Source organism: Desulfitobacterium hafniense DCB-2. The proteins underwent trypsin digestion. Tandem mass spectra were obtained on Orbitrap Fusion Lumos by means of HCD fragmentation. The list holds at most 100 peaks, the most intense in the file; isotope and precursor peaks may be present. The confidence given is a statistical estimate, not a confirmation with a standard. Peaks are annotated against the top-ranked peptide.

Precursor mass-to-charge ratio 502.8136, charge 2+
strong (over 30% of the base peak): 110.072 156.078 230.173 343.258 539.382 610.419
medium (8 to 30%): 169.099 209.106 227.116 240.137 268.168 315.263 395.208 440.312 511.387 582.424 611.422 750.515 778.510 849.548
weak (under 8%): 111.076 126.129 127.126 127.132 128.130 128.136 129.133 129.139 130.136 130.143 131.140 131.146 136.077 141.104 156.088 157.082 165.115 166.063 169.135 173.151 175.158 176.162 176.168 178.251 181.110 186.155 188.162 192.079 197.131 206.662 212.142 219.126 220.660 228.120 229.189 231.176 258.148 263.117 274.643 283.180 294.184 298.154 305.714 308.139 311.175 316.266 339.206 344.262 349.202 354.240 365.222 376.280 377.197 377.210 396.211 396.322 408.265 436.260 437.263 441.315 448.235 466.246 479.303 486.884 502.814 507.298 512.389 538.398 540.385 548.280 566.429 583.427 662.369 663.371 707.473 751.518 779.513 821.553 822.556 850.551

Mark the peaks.
| m/z | ion |
|---|---|
| 156.08 | y1 +H |
| 227.12 | y2 +A |
| 298.15 | y3 +A |
| 395.21 | y4 +P |
| 466.25 | y5 +A |
| 662.37 | y7 +PV |
| 343.26 | b1 +[+229.1629]-L |
| 440.31 | b2 +P |
| 539.38 | b3 +V |
| 610.42 | b4 +A |
| 707.47 | b5 +P |
| 778.51 | b6 +A |
| 849.55 | b7 +A |
| 209.11 | y2-H2O |
| 377.20 | y4-H2O |
| 315.26 | a1 |
| 511.39 | a3 |
| 582.42 | a4 |
| 750.52 | a6 |
| 821.55 | a7 |
| 502.81 | precursor++ |
| 141.10 | int AP-CO |
| 169.10 | int AP |
| 169.14 | int PV-CO |
| 197.13 | int PV |
| 240.14 | int APA |
| 268.17 | int PVA |
| 311.18 | int APAA |
| 339.21 | int VAPA |
| 365.22 | int PVAP |
| 436.26 | int PVAPA |
| 507.30 | int PVAPAA |
| 110.07 | imm H |
| 230.17 | whole tag |
| 126.13 | tag reporter |
| 127.13 | tag reporter |
| 127.13 | tag reporter |
| 128.13 | tag reporter |
| 128.14 | tag reporter |
| 129.13 | tag reporter |
| 129.14 | tag reporter |
| 130.14 | tag reporter |
| 130.14 | tag reporter |
| 131.14 | tag reporter |
| 131.15 | tag reporter |
| 111.08 | imm H 13C |
| 157.08 | y1 13C |
| 228.12 | y2 13C |
| 231.18 | whole tag 13C |
| 316.27 | a1 13C |
| 344.26 | b1 13C |
| 396.21 | y4 13C |
| 437.26 | int PVAPA 13C |
| 441.32 | b2 13C |
| 512.39 | a3 13C |
| 540.39 | b3 13C |
| 583.43 | a4 13C |
| 611.42 | b4 13C |
| 663.37 | y7 13C |
| 751.52 | a6 13C |
| 779.51 | b6 13C |
| 822.56 | a7 13C |
| 850.55 | b7 13C |

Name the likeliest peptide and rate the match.
#1 [+229.1629]-LPVAPAAH (almost certain, 99%)

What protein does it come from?
L-aspartate oxidase (Dhaf_0157, B8FZE2), residues 339 to 346.

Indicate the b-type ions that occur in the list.
b1, b2, b3, b4, b5, b6 and b7.

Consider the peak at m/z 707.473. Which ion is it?
That peak, m/z 707.473, is b5: the first 5 residues (LPVAP), charge 1+.

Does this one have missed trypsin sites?
No missed cleavages.